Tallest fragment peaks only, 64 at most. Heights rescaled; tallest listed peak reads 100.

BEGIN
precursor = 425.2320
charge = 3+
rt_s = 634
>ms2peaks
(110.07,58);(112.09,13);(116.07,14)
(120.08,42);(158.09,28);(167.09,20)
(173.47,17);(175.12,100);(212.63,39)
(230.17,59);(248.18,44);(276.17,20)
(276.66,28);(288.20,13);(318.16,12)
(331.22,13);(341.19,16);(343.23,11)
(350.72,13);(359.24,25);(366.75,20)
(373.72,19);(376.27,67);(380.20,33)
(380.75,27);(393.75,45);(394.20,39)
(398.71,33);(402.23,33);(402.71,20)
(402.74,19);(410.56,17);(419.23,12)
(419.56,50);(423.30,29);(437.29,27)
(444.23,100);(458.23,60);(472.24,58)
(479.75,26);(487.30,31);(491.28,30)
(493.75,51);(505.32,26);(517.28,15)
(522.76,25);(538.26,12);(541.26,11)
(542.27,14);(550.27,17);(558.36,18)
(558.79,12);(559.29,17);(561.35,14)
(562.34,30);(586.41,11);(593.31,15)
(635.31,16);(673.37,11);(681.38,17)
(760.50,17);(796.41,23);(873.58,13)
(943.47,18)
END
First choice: (tmt)-TFDH(cam)QALR
Confidence: probable
PTMs: a TMT 6/10/11-plex tag on the N-terminus and carbamidomethylation on H4
Molecular formula: C53[13C]4H89N16[15N]O16
Theoretical neutral mass: 1272.6778 Da
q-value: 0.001
Species: Chaetomium thermophilum
Observed mass: 1272.674 Da
Assignments:
mz,ion
110.07,Imm-H
112.09,Imm-R-NH3
120.08,Imm-F
158.09,y1-NH3
175.12,y1
230.17,cleaved tag
288.20,y2
331.22,b1
341.19,y5 2+
359.24,y3
394.20,b4 2+
398.71,y6 2+
419.23,precursor-H2O 3+
419.56,precursor-NH3 3+
458.23,b5 2+
472.24,y7 2+
487.30,y4
493.75,b6 2+
593.31,b3
681.38,y5
796.41,y6
943.47,y7

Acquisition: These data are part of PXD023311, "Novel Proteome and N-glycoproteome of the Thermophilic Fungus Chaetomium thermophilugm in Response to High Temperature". Origin (species): Thermochaetoides thermophila. Conditions of this sample: strain: CGMCC 3.17990; material: mycelium; medium: CCM medium; time: 3 days growth; temperature: 30, 50 and 55 °C mixed in one TMT set; fraction: 2. Protein digestion was performed with trypsin. Instrument = Q Exactive Plus; fragmentation = HCD.